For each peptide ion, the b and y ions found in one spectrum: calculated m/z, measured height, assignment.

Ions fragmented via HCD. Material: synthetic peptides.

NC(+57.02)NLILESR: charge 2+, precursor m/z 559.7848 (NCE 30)
175.119 : 0.98 [y1]
262.151 : 0.21 [y2]
275.081 : 0.47 [b2]
389.124 : 0.20 [b3]
391.194 : 0.19 [y3]
502.208 : 0.13 [b4]
504.278 : 1.00 [y4]
617.362 : 0.87 [y5]
730.446 : 0.19 [y6]
844.489 : 0.64 [y7]
944.451 : 0.41 [b8]

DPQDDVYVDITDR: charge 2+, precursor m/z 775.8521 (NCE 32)
175.119 : 0.27 [y1]
213.087 : 0.18 [b2]
290.146 : 0.05 [y2]
341.146 : 0.23 [b3]
391.194 : 0.17 [y3]
456.173 : 0.27 [b4]
504.278 : 0.39 [y4]
571.199 : 0.25 [b5]
619.305 : 0.39 [y5]
669.812 : 0.01 [y11²⁺]
670.268 : 0.19 [b6]
718.373 : 0.50 [y6]
833.331 : 0.06 [b7]
881.436 : 1.00 [y7]
932.400 : 0.03 [b8]
980.505 : 0.38 [y8]
1047.427 : 0.01 [b9]
1095.532 : 0.41 [y9]
1210.559 : 0.64 [y10]
1338.617 : 0.18 [y11]

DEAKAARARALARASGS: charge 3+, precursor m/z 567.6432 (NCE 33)
106.050 : 0.26 [y1]
163.071 : 0.21 [y2]
245.077 : 1.00 [b2]
316.114 : 0.16 [b3]
480.273 : 0.45 [y10²⁺]
485.265 : 0.75 [b9²⁺]
520.783 : 0.16 [b10²⁺]
548.279 : 0.23 [y6]
558.323 : 0.16 [y11²⁺]
577.325 : 0.09 [b11²⁺]
593.842 : 0.33 [y12²⁺]
629.360 : 0.77 [y13²⁺]
661.363 : 0.25 [y7]
693.408 : 0.53 [y14²⁺]
728.926 : 0.46 [y15²⁺]
732.400 : 0.46 [y8]

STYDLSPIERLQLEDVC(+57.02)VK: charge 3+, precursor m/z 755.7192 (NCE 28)
136.075 : 0.29 [Imm-Y]
147.113 : 0.06 [y1]
189.087 : 0.19 [b2]
246.181 : 0.04 [y2]
352.150 : 0.01 [b3]
406.212 : 0.07 [y3]
467.177 : 0.17 [b4]
505.280 : 0.11 [y4]
580.261 : 0.05 [b5]
620.307 : 0.05 [y5]
630.342 : 0.03 [y10²⁺]
667.293 : 0.03 [b6]
694.864 : 0.04 [y11²⁺]
749.350 : 0.05 [y6]
751.406 : 0.02 [y12²⁺]
799.932 : 1.00 [y13²⁺]
843.448 : 0.98 [y14²⁺]
862.434 : 0.06 [y7]
899.990 : 0.39 [y15²⁺]
957.504 : 0.47 [y16²⁺]
990.492 : 0.02 [y8]
1039.035 : 0.44 [y17²⁺]
1103.577 : 0.01 [y9]

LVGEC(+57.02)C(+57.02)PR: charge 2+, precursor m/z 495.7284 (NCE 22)
175.119 : 0.01 [y1]
213.160 : 0.35 [b2]
270.181 : 0.03 [b3]
272.172 : 0.02 [y2]
296.620 : 0.01 [y4²⁺]
361.141 : 0.01 [y5²⁺]
389.652 : 0.09 [y6²⁺]
399.224 : 0.03 [b4]
432.202 : 0.02 [y3]
439.186 : 0.14 [y7²⁺]
559.254 : 0.01 [b5]
592.233 : 0.10 [y4]
719.285 : 0.01 [b6]
721.276 : 0.03 [y5]
778.297 : 1.00 [y6]
877.365 : 0.04 [y7]

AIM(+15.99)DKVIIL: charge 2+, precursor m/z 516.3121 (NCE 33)
132.102 : 0.56 [y1]
185.128 : 0.25 [b2]
245.186 : 0.44 [y2]
332.164 : 0.16 [b3]
394.223 : 0.03 [b7²⁺]
447.191 : 0.12 [b4]
480.794 : 0.02 [y8²⁺]
575.286 : 0.28 [b5]
585.433 : 0.02 [y5]
674.354 : 0.91 [b6]
700.460 : 0.04 [y6]
787.438 : 1.00 [b7]
847.496 : 0.17 [y7]
900.522 : 0.12 [b8]

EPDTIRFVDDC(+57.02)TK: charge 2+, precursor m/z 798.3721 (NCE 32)
147.113 : 0.30 [y1]
248.160 : 0.35 [y2]
408.191 : 0.46 [y3]
523.218 : 0.55 [y4]
577.287 : 0.01 [y9²⁺]
627.811 : 0.43 [y10²⁺]
638.245 : 0.17 [y5]
674.796 : 0.01 [b11²⁺]
685.324 : 0.16 [y11²⁺]
712.362 : 0.07 [b6]
733.851 : 1.00 [y12²⁺]
737.313 : 0.05 [y6]
859.431 : 0.03 [b7]
884.382 : 0.13 [y7]
958.499 : 0.09 [b8]
1040.483 : 0.07 [y8]
1073.526 : 0.38 [b9]
1153.567 : 0.04 [y9]
1188.553 : 0.33 [b10]
1254.615 : 0.04 [y10]
1348.584 : 0.09 [b11]
1369.642 : 0.04 [y11]
1449.631 : 0.07 [b12]

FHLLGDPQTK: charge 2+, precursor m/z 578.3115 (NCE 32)
147.113 : 0.06 [y1]
248.160 : 0.12 [y2]
285.135 : 1.00 [b2]
376.219 : 0.02 [y3]
398.219 : 0.46 [b3]
473.272 : 0.87 [y4]
504.777 : 0.23 [y9²⁺]
511.303 : 0.06 [b4]
568.324 : 0.01 [b5]
588.299 : 0.02 [y5]
645.320 : 0.18 [y6]
683.351 : 0.21 [b6]
758.404 : 0.34 [y7]
780.404 : 0.01 [b7]
871.488 : 0.53 [y8]
908.462 : 0.02 [b8]
1008.547 : 0.01 [y9]
1009.510 : 0.01 [b9]

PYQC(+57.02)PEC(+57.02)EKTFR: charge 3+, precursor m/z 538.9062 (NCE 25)
175.119 : 0.04 [y1]
261.123 : 0.53 [b2]
276.169 : 0.05 [y4²⁺]
322.187 : 0.04 [y2]
340.690 : 0.02 [y5²⁺]
389.182 : 0.25 [b3]
420.705 : 0.16 [y6²⁺]
423.235 : 0.14 [y3]
485.227 : 0.03 [y7²⁺]
533.753 : 0.74 [y8²⁺]
549.213 : 0.18 [b4]
551.330 : 0.11 [y4]
613.768 : 0.94 [y9²⁺]
646.265 : 0.01 [b5]
647.266 : 0.01 [b10²⁺]
677.798 : 1.00 [y10²⁺]
680.373 : 0.08 [y5]
720.800 : 0.01 [b11²⁺]
759.329 : 0.93 [y11²⁺]
775.308 : 0.05 [b6]
840.403 : 0.10 [y6]
935.339 : 0.01 [b7]
969.446 : 0.03 [y7]
1064.381 : 0.02 [b8]
1066.499 : 0.24 [y8]
1226.529 : 0.04 [y9]

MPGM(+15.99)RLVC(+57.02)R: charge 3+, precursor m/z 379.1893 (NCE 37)
175.119 : 1.00 [y1]
335.150 : 0.18 [y2]
352.205 : 0.18 [y5²⁺]
434.218 : 0.25 [y3]
454.234 : 0.12 [y7²⁺]
502.760 : 0.04 [y8²⁺]
547.302 : 0.39 [y4]

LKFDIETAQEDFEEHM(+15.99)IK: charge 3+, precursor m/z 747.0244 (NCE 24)
147.113 : 0.06 [y1]
242.186 : 0.36 [b2]
260.197 : 0.02 [y2]
389.255 : 0.09 [b3]
407.232 : 0.04 [y3]
475.226 : 0.08 [y7²⁺]
504.282 : 0.07 [b4]
523.779 : 0.02 [b9²⁺]
532.740 : 0.04 [y8²⁺]
544.291 : 0.06 [y4]
597.261 : 0.04 [y9²⁺]
617.366 : 0.05 [b5]
645.814 : 0.03 [b11²⁺]
661.290 : 0.05 [y10²⁺]
673.334 : 0.07 [y5]
696.809 : 0.07 [y11²⁺]
719.348 : 0.04 [b12²⁺]
746.408 : 0.07 [b6]
802.376 : 0.06 [y6]
811.854 : 0.15 [y13²⁺]
847.456 : 0.03 [b7]
868.396 : 0.13 [y14²⁺]
916.921 : 0.03 [b15²⁺]
918.493 : 0.04 [b8]
925.909 : 0.24 [y15²⁺]
949.445 : 0.07 [y7]
990.438 : 0.09 [b16²⁺]
999.443 : 1.00 [y16²⁺]
1046.552 : 0.04 [b9]
1046.980 : 0.03 [b17²⁺]
1063.491 : 0.03 [y17²⁺]
1064.472 : 0.09 [y8]
1193.514 : 0.06 [y9]
1290.621 : 0.04 [b11]
1321.573 : 0.04 [y10]
1392.610 : 0.02 [y11]
1493.658 : 0.03 [y12]

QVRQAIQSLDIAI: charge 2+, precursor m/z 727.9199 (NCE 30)
132.102 : 0.05 [y1]
203.139 : 0.18 [y2]
228.134 : 0.03 [b2]
348.711 : 0.03 [b6²⁺]
384.235 : 0.03 [b3]
412.741 : 0.19 [b7²⁺]
431.250 : 0.01 [y4]
456.257 : 0.23 [b8²⁺]
512.294 : 0.03 [b4]
512.799 : 0.06 [b9²⁺]
570.312 : 1.00 [b10²⁺]
583.331 : 0.10 [b5]
626.854 : 0.05 [b11²⁺]
631.366 : 0.01 [y6]
662.373 : 0.03 [b12²⁺]
696.415 : 0.38 [b6]
759.425 : 0.01 [y7]
824.474 : 0.28 [b7]
911.506 : 0.09 [b8]
1024.590 : 0.11 [b9]
1139.617 : 0.56 [b10]
1227.706 : 0.01 [y11]
1252.701 : 0.08 [b11]
1323.738 : 0.03 [b12]

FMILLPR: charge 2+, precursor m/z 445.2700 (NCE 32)
175.119 : 0.06 [y1]
272.172 : 0.14 [y2]
279.116 : 0.25 [b2]
306.216 : 0.01 [y5²⁺]
385.256 : 0.21 [y3]
392.200 : 0.03 [b3]
498.340 : 0.63 [y4]
505.284 : 0.01 [b4]
611.424 : 1.00 [y5]
742.464 : 0.21 [y6]

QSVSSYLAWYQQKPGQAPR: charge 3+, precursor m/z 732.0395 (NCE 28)
175.119 : 0.08 [y1]
216.098 : 0.27 [b2]
272.172 : 0.12 [y2]
315.166 : 0.14 [b3]
343.209 : 0.08 [y3]
377.222 : 0.08 [y7²⁺]
489.230 : 0.05 [b5]
586.812 : 0.31 [y10²⁺]
625.342 : 0.92 [y6]
679.852 : 0.60 [y11²⁺]
715.370 : 0.90 [y12²⁺]
753.437 : 0.14 [y7]
771.912 : 0.76 [y13²⁺]
836.415 : 0.12 [b8]
853.444 : 0.51 [y14²⁺]
881.495 : 0.09 [y8]
896.960 : 0.45 [y15²⁺]
940.476 : 1.00 [y16²⁺]
990.010 : 0.41 [y17²⁺]
1009.554 : 0.15 [y9]
1172.617 : 0.13 [y10]